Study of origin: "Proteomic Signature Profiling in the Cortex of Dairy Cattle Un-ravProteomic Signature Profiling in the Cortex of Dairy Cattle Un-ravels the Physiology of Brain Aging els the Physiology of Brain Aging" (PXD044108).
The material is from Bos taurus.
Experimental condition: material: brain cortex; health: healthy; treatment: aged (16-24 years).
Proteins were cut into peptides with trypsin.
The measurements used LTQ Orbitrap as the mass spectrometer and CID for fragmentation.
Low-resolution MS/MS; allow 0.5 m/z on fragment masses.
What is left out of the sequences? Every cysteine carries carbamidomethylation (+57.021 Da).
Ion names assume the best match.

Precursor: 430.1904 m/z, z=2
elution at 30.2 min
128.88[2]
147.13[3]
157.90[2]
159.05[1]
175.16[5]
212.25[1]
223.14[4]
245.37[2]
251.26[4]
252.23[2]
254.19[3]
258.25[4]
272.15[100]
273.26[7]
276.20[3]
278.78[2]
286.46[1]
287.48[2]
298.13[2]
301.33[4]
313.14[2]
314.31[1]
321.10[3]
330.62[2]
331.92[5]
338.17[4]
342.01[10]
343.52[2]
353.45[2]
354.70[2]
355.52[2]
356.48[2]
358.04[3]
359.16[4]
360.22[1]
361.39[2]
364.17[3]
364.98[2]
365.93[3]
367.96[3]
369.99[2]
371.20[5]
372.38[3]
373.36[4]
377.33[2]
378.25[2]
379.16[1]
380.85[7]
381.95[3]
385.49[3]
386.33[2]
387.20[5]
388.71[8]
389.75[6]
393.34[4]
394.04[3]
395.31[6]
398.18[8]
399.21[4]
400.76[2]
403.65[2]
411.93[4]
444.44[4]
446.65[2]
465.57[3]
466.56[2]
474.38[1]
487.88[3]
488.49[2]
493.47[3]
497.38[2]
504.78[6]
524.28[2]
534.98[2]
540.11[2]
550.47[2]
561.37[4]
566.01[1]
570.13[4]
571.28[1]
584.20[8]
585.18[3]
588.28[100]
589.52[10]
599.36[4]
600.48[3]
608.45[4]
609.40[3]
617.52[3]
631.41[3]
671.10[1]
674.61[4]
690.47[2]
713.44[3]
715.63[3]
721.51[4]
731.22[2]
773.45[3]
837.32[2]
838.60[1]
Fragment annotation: 175.16: y1 +R, 272.15: y2 +P, 588.28: b5, 254.19: y2-H2O, 570.13: b5-H2O, 571.28: b5-H2O 13C
Interpretation: M[Oxidation]HSSEPR (more likely than not, 80%)